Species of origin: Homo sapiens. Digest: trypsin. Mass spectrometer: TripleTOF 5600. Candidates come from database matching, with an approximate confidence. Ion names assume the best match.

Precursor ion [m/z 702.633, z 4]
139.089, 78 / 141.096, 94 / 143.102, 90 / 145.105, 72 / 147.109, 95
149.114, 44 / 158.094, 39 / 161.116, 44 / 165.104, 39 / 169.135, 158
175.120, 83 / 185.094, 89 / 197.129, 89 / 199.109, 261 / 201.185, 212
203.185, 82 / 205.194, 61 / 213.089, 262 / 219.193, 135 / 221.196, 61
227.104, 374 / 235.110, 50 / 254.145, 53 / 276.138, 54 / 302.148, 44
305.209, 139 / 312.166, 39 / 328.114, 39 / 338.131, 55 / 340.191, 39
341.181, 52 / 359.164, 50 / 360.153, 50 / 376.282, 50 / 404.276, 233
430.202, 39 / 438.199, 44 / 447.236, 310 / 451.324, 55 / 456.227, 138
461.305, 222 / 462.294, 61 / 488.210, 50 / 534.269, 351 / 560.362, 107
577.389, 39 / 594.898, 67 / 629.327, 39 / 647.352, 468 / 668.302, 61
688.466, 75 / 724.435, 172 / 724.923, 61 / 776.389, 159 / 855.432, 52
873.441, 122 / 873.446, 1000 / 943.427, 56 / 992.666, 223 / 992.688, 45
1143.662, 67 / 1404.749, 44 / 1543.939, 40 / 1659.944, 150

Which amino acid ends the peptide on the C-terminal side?
Arginine (R)

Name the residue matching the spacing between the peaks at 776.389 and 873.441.
The gap amounts to 97.052; the matching residue is proline (P) at residue mass 97.053.

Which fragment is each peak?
{"y1": 175.12, "y5": 447.24, "y6": 534.27, "y7": 647.35, "y8": 776.39, "y9": 873.44, "b1": 404.28, "b2": 461.31, "b3": 560.36, "b4": 992.67, "b6++": 594.90, "b9++": 724.44, "b11": 1659.94, "y1-NH3": 158.09, "y3-NH3": 302.15, "y5-NH3": 430.20, "y7-H2O": 629.33, "y9-H2O": 855.43, "a1": 376.28, "int. DPD": 328.11, "int. PVGS": 341.18, "int. PDF": 360.15, "int. PDFQ": 488.21, "whole tag": 305.21}

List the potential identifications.
[iTRAQ8plex]-VGVK[iTRAQ8plex]PVGSDPDFQPELSGAGSR
Confidence in the match: 99%

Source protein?
Thioredoxin-like protein 1 (TXNL1, O43396), residues 2 to 23.

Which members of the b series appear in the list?
b1, b2, b3, b4, b6, b9 and b11.

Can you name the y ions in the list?
y1, y5, y6, y7, y8 and y9.

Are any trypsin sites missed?
None present.